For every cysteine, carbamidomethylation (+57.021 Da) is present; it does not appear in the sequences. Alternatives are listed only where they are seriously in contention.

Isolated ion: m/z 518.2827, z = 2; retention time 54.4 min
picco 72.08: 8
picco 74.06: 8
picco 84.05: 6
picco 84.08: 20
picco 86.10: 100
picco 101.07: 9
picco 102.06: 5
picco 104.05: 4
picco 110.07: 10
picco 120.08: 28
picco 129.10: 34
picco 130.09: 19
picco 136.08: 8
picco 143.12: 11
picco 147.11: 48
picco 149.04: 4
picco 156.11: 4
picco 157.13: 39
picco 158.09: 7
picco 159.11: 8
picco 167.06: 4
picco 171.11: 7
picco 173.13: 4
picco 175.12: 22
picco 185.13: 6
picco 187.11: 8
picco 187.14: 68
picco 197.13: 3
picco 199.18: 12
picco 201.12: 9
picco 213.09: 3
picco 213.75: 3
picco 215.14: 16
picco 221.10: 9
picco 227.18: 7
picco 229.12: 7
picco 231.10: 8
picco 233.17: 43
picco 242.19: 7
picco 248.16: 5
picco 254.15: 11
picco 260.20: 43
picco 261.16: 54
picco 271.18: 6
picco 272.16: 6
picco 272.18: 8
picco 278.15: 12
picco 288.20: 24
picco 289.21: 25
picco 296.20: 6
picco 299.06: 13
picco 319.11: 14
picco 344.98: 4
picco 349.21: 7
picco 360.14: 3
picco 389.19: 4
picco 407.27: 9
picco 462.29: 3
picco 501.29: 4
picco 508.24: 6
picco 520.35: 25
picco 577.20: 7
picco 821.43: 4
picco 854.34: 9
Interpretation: TLETELTTK [fair]; else TIETELTTK [speculative]
The sequence fits with Ile and with Leu.
Measured neutral mass: 1034.551 Da
Annotation (first sequence):
* 74.06 = a_1
* 84.05 = imm(E-H2O)
* 84.08 = imm(K-NH3)
* 86.10 = imm(L/I)
* 102.06 = imm(E)
* 129.10 = y_1-H2O
* 130.09 = y_1-NH3
* 147.11 = y_1
* 187.14 = a_2
* 197.13 = b_2-H2O
* 215.14 = b_2
* 248.16 = y_2
* 349.21 = y_3
* 360.14 = int ETE
* 462.29 = y_4
* 821.43 = y_7

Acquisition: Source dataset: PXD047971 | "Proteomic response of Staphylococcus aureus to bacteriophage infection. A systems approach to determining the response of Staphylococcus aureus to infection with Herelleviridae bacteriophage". The sample under study is from Staphylococcus aureus. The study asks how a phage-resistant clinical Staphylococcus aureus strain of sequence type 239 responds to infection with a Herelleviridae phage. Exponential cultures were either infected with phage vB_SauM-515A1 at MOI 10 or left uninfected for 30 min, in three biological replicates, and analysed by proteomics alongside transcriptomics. Sample conditions: strain: SA191REV (sequence type 239); material: cells; medium: LB. Digestion was done with trypsin. Mass spectrometer: Q Exactive HF.